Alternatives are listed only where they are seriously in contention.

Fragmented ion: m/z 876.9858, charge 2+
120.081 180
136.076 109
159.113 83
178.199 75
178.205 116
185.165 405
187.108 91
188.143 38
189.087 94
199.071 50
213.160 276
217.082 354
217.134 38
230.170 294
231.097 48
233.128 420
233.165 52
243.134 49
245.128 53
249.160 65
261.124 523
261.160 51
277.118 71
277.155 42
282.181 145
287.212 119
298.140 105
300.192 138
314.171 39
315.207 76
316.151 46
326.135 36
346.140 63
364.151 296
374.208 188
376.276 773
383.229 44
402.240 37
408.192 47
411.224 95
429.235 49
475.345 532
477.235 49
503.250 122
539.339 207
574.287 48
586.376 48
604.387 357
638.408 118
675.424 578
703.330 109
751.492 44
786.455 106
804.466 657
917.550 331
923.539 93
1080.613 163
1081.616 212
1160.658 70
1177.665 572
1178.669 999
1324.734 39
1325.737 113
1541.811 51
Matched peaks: 376.276 y1 | 475.345 y2 | 604.387 y3 | 675.424 y4 | 804.466 y5 | 917.550 y6 | 1080.613 y7 | 1177.665 y8 | 1324.734 y9 | 213.160 b2 | 300.192 b3 | 429.235 b4 | 586.376 y3-18 | 786.455 y5-18 | 282.181 b3-18 | 411.224 b4-18 | 185.165 a2 | 159.113 VS-28 internal | 187.108 VS internal | 189.087 SE-28 internal | 199.071 SE-18 internal | 217.082 SE internal | 217.134 FP-28 internal | 233.128 PY-28 internal | 243.134 IE internal | 245.128 FP internal | 249.160 YI-28 internal | 261.124 PY internal | 277.118 EF internal | 277.155 YI internal | 298.140 VSE-18 internal | 314.171 IEA internal | 316.151 VSE internal | 346.140 SEF-18 internal | 364.151 SEF internal | 374.208 PYI internal | 408.192 FPY internal | 477.235 YIEA internal | 503.250 PYIE internal | 574.287 PYIEA internal | 703.330 PYIEAE internal | 120.081 immonium F | 136.076 immonium Y | 230.170 intact tag | 1081.616 y7 iso1
Candidate sequences:
#1 LVSEFPYIEAEVK(tmt) [99%]
Formula: C80[13C]4H130N15[15N]O24 | Calculated monoisotopic mass: 1751.9548 Da | Protein match: Glycerol-3-phosphate dehydrogenase, mitochondrial (Gpd2, Q64521) | Protein's organism: Mus musculus

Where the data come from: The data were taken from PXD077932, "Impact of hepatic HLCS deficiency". Material from Mus musculus was analysed. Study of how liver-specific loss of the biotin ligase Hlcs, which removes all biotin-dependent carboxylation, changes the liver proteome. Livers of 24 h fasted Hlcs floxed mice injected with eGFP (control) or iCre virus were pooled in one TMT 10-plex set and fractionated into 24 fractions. Sample conditions: run type: fraction series; material: liver; genotype: Hlcs floxed; time: 24 h fasted; tmt mix: eGFP-injected control and iCre-injected Hlcs liver knockout; fraction: 15. The digesting enzyme was trypsin. Tandem mass spectra were obtained on Orbitrap Fusion Lumos by means of HCD fragmentation.